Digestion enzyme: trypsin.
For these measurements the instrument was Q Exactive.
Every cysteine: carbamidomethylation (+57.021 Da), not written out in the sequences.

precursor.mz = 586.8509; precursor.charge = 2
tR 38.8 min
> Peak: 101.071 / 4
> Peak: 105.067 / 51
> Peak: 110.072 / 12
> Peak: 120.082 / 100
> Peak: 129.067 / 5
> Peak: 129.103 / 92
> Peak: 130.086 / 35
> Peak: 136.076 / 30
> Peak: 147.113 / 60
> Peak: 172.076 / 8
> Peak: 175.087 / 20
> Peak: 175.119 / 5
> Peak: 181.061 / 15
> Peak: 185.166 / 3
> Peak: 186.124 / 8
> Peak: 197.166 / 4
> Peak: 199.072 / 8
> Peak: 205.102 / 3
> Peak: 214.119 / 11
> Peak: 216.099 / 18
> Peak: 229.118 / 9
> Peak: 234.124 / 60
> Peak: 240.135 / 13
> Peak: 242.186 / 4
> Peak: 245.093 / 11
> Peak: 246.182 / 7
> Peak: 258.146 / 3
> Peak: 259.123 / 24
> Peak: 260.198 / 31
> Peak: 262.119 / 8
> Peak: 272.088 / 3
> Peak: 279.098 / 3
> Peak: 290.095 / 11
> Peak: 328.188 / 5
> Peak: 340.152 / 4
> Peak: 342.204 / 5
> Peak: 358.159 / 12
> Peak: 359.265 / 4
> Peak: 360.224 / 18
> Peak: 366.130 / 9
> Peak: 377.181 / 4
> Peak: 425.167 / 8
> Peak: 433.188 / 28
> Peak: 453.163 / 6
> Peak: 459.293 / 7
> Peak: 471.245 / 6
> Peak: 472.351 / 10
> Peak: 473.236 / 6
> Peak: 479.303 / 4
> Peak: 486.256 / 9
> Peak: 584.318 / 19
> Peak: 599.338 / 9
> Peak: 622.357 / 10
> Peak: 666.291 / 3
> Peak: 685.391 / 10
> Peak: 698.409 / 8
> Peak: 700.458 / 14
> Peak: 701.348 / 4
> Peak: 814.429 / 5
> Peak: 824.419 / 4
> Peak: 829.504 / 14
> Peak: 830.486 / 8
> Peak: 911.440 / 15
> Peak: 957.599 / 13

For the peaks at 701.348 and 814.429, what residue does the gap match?
Gap 113.081: leucine or isoleucine (L/I), residue mass 113.084.

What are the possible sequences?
{"SQKELDLVLK": 0.99}

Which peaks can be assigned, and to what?
ion	m/z
immonium Q	101.071
y_1-H2O	129.103
y_1-NH3	130.086
y_1	147.113
b_2-NH3	199.072
b_2	216.099
y_2-H2O	242.186
y_2	260.198
int(DLV)	328.188
int(ELD-H2O)	340.152
int(LDL)	342.204
int(ELD)	358.159
y_3	359.265
int(ELDL)	471.245
y_4	472.351
b_4	473.236
y_8(2+)	479.303
int(KELD)	486.256
y_6	700.458
b_6	701.348
b_7	814.429
y_7	829.504
y_8	957.599
Another precursor seems to contribute: NFSSDYVNVK, charge 2, m/z 586.79; its peaks: y_2 246.182, b_2 262.119, y_3 360.224, y_4 459.293, y_5 622.357, y_7 824.419